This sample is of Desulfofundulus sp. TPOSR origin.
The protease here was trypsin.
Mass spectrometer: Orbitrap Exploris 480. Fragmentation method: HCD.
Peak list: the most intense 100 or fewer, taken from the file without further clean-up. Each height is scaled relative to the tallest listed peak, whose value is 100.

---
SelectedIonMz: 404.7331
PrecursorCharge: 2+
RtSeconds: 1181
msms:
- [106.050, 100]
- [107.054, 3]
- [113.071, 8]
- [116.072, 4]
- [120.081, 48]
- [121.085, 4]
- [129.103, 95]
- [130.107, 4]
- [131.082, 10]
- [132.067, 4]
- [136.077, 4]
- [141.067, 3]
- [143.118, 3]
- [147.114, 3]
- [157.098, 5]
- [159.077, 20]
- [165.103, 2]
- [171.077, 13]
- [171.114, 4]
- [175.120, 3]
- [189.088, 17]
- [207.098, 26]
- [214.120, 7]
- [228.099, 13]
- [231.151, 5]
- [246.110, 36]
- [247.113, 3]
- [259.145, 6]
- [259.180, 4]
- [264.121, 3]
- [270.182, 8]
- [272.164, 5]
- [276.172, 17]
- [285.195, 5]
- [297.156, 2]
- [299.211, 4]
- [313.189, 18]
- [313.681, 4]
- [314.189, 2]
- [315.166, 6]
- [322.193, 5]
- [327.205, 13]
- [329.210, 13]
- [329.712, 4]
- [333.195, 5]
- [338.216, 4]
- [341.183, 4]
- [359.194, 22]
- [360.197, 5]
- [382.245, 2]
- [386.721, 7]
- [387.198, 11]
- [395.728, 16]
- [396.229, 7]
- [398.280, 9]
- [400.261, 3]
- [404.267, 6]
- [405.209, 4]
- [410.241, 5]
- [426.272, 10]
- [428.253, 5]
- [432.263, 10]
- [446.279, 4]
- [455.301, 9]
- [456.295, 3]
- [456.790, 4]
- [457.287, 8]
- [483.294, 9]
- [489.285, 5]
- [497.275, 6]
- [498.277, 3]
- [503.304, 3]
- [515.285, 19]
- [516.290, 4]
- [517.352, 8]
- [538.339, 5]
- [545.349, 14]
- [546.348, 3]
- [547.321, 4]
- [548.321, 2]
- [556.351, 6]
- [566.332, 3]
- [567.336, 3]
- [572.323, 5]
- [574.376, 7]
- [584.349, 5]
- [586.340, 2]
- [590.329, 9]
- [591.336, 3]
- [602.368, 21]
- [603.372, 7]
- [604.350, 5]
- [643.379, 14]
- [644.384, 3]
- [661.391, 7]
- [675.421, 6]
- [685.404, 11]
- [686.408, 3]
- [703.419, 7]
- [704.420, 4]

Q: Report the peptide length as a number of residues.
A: Its length is 8 residues.

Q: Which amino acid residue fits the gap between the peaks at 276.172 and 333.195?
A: Taking the difference yields 57.023, in agreement with glycine (G), residue mass 57.021.

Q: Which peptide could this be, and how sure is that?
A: FKGVLGTS
Match probability: 0.99

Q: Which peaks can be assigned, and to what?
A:
106.050 → y(1)+
107.054 → y(1)+ 13C
120.081 → F immonium
121.085 → F immonium 13C
129.103 → int. GV-CO
130.107 → int. GV-CO 13C
131.082 → int. GT-CO
141.067 → int. GT-H2O
143.118 → int. LG-CO
157.098 → int. GV
159.077 → int. GT
171.114 → int. LG
189.088 → y(2)-H2O+
207.098 → y(2)+
246.110 → y(3)-H2O+
247.113 → y(3)-H2O+ 13C
259.145 → b(2)-NH3+
264.121 → y(3)+
270.182 → int. GVL
272.164 → int. LGT
276.172 → b(2)+
285.195 → int. KGV
322.193 → y(7)-H2O++
327.205 → int. GVLG
333.195 → b(3)+
359.194 → y(4)-H2O+
360.197 → y(4)-H2O+ 13C
395.728 → precursor-H2O++
396.229 → precursor-H2O++ 13C
398.280 → int. KGVL
404.267 → a(4)+
432.263 → b(4)+
515.285 → y(6)-H2O+
516.290 → y(6)-H2O+ 13C
517.352 → a(5)+
545.349 → b(5)+
546.348 → b(5)+ 13C
574.376 → a(6)+
602.368 → b(6)+
603.372 → b(6)+ 13C
643.379 → y(7)-H2O+
644.384 → y(7)-H2O+ 13C
661.391 → y(7)+
675.421 → a(7)+
685.404 → b(7)-H2O+
686.408 → b(7)-H2O+ 13C
703.419 → b(7)+
704.420 → b(7)+ 13C

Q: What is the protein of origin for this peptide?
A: NADPH-dependent 2,4-dienoyl-CoA reductase, sulfur reductase (SAMN02745219_01747, A0A1M6GIJ0, Desulfofundulus thermosubterraneus), residues 329 to 336.